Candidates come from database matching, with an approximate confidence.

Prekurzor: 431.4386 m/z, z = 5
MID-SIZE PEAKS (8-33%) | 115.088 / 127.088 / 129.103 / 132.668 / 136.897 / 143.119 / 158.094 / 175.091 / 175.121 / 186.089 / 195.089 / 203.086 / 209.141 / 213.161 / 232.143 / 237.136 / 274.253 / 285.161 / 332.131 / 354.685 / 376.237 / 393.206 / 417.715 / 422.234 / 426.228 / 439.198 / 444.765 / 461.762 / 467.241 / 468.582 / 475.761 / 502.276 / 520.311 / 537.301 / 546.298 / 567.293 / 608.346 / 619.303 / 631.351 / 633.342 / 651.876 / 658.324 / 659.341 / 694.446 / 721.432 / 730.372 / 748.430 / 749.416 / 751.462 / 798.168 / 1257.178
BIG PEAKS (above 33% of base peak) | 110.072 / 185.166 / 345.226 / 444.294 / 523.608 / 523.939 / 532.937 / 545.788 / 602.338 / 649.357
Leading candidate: HVSDKVNAVISDHGHIVLGR (near certain)
Molecular formula: C93H153N31O28
Calculated mass: 2152.1501 Da
Precursor error: +3.0 ppm
Bond coverage: 15 of 19
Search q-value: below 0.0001
Protein match: CopG family transcriptional regulator (C3Y92_05410, A0A4P6HLC3)
Location: 17-36
Order not fixed by the main ion series: H1-V2, S3-D4, V6-A8
Ions assigned: Imm-H (110.072) | y1-17 (158.094) | y1 (175.121) | internal VI-28 (185.166) | internal NA (186.089) | internal HG (195.089) | a2 (209.141) | internal VI (213.161) | y2 (232.143) | b2 (237.136) | y3 (345.226) | y7^2+ (376.237) | b8-17^2+ (417.715) | b8^2+ (426.228) | b4 (439.198) | y4 (444.294) | y8^2+ (444.765) | b9-17^2+ (467.241) | b9^2+ (475.761) | y9^2+ (502.276) | b15^3+ (532.937) | y10^2+ (545.788) | b5 (567.293) | y11^2+ (602.338) | b12^2+ (633.342) | y12^2+ (651.876) | y6 (694.446) | b14^2+ (730.372) | y7 (751.462)

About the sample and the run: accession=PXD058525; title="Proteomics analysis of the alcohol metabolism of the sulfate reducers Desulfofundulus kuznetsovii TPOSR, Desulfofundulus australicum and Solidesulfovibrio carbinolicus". Sample conditions: material: cells; genotype: wild type; treatment: electron donor: ethanol; dose: 20 mM; medium: sulfate basal medium with cobalt and vitamin B12; time: mid-exponential phase. The sample was digested using trypsin. Peptides were fragmented with HCD and the spectra were recorded on Orbitrap Exploris 480.